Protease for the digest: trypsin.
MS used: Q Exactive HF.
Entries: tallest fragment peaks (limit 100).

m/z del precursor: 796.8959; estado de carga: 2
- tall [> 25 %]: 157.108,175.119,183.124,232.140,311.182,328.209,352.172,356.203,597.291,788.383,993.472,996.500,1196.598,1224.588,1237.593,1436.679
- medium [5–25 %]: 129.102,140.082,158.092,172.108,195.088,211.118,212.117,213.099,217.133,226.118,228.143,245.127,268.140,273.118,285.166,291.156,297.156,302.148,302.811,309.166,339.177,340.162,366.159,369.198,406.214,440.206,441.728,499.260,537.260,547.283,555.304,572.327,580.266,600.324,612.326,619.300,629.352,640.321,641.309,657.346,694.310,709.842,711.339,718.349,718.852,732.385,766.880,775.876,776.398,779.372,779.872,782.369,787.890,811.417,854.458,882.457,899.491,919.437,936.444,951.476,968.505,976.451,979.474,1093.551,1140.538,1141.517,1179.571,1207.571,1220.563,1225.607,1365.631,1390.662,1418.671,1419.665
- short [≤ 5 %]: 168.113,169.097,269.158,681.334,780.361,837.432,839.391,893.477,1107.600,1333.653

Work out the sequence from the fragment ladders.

Precursor at m/z 796.8959 and 2+, hence neutral mass 1591.777 Da.

The y-ion series, read from the C-terminus, with a start of 19.018 (water plus a proton):
y1 175.119: +156.101 = R
y2 232.140: +57.021 = G
y3 369.198: +137.058 = H
y5 597.291: +228.093 = perhaps D + L/I, or E + V, or M + P, or N + N (order unknown)
y6 711.339: +114.048 = N
y7 782.369: +71.030 = A
y8 839.391: +57.022 = G
y9 936.444: +97.053 = P
y10 993.472: +57.028 = G
y11 1140.538: +147.066 = F
y12 1237.593: +97.055 = P
y 1436.679: +199.086 = perhaps A + Q (order unknown)
Difference between MH+ and the last y ion: 156.11 = R

b ladder, starting at 1.007 for a proton, read from the N-terminus:
b2 228.143: +227.136 = perhaps A + R, or L/I + N, or Q + V (order unknown)
b3 285.166: +57.023 = G
b4 356.203: +71.037 = A
b6 600.324: +244.121 = perhaps F + P, or L/I + M (order unknown)
b7 657.346: +57.022 = G
b9 811.417: +154.071 = perhaps G + P (order unknown)
b10 882.457: +71.040 = A
b11 996.500: +114.043 = N
b12 1093.551: +97.051 = P
b13 1224.588: +131.037 = M
b15 1418.671: +194.083 = perhaps G + H (order unknown)
From the final b ion to the full peptide (MH+, water subtracted): 156.10 = R

The complement of y 1436.679 lies 71.03 from b 228.143: A

We match the spectrum to RAGAPFGPGANPMHGR, calculated mass 1591.779 Da.

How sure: secure, 99%
Explained peaks: precursor-NH3²⁺ = 788.383, y1 = 175.119, b11 = 996.500, y5 = 597.291, b13 = 1224.588, y3-NH3 = 352.172, y12 = 1237.593, a13 = 1196.598, y10 = 993.472, b4 = 356.203, y2 = 232.140, y15 = 1436.679, a4 = 328.209, y1-H2O = 157.108, y9 = 936.444, y5-NH3 = 580.266, y3 = 369.198, b7 = 657.346, b4-NH3 = 339.177, a11 = 968.505, int HG = 195.088, b6 = 600.324, b2-NH3 = 211.118, y14 = 1365.631, int PF-CO = 217.133, b11-NH3 = 979.474, y1-NH3 = 158.092, y6-NH3 = 694.310, b10 = 882.457, a6 = 572.327, y15-NH3 = 1419.665, int GAP = 226.118, y6 = 711.339, y11 = 1140.538, b3-NH3 = 268.140, b15 = 1418.671, y15²⁺ = 718.852, b13-NH3 = 1207.571, int PGAN = 340.162, b7-NH3 = 640.321, b12²⁺ = 547.283, a10 = 854.458, int AGAP = 297.156, int PMH = 366.159, precursor-H2O²⁺ = 787.890, a7 = 629.352, b3 = 285.166, b15²⁺ = 709.842, b9 = 811.417, y12-NH3 = 1220.563, b12 = 1093.551, int PF = 245.127, int PFG = 302.148, b2 = 228.143, b9²⁺ = 406.214, b10²⁺ = 441.728, y10-NH3 = 976.451, y7 = 782.369, y12²⁺ = 619.300, y8 = 839.391, int AP = 169.097, b14²⁺ = 681.334